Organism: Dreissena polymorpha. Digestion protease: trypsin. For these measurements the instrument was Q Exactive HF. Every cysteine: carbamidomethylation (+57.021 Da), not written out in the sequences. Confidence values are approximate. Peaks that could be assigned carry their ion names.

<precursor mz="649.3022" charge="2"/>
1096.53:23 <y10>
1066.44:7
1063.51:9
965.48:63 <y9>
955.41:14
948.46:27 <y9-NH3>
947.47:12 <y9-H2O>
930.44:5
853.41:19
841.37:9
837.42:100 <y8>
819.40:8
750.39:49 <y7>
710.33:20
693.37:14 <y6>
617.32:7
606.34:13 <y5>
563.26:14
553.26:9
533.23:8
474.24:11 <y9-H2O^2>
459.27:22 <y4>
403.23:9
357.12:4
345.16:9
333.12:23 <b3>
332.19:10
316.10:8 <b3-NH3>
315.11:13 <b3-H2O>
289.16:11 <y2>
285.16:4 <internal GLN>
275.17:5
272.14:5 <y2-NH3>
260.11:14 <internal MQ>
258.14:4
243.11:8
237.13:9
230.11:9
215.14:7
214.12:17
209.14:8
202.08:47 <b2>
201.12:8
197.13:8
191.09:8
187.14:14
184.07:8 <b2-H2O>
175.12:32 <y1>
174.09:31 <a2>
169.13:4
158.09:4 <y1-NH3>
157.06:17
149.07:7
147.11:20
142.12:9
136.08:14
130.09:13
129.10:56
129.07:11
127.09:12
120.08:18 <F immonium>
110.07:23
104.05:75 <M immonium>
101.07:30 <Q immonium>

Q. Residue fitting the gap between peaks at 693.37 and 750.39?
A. The match is glycine (G): gap 57.02, residue mass 57.02.

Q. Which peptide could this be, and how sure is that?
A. NSMQSGSFGLNR
Estimated confidence: 0.99
Also possible: none

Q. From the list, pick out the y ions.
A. y1, y2, y4, y5, y6, y7, y8, y9 and y10.

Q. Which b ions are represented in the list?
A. b2 and b3.

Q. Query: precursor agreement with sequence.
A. By calculation the m/z is 649.3013, which means an error of +1.4 ppm.

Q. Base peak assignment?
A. m/z 837.42 corresponds to y8, i.e. the last 8 residues (SGSFGLNR), charge 1+.